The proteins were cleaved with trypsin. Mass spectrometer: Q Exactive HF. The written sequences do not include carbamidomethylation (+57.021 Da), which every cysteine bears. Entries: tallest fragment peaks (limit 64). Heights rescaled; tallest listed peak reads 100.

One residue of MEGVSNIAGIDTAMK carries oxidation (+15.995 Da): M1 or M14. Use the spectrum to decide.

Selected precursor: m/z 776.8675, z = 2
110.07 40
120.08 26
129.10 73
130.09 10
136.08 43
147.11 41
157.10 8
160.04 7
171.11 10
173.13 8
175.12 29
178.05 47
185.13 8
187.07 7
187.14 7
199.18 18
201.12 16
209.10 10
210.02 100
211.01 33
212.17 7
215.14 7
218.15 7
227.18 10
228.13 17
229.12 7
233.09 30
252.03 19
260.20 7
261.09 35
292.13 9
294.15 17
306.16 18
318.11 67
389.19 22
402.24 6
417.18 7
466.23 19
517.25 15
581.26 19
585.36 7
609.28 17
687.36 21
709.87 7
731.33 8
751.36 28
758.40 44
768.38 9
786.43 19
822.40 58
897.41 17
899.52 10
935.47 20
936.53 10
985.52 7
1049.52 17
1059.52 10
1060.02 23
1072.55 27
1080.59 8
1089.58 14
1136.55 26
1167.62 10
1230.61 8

A fit to b2 at 261.09, b3 at 318.11 and y8 at 822.40 is obtained with M14 and not with M1. M14 bears the modification, and the peptide is MEGVSNIAGIDTAM(ox)K.

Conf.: probable
Annotated peaks: 147.11 is y1 | 294.15 is y2 | 466.23 is y4 | 581.26 is y5 | 751.36 is y7 | 822.40 is y8 | 935.47 is y9 | 1049.52 is y10 | 1136.55 is y11 | 261.09 is b2 | 318.11 is b3 | 417.18 is b4 | 731.33 is b7 | 129.10 is y1-H2O | 130.09 is y1-NH3 | 758.40 is y8-CH4SO | 985.52 is y10-CH4SO | 233.09 is a2 | 389.19 is a4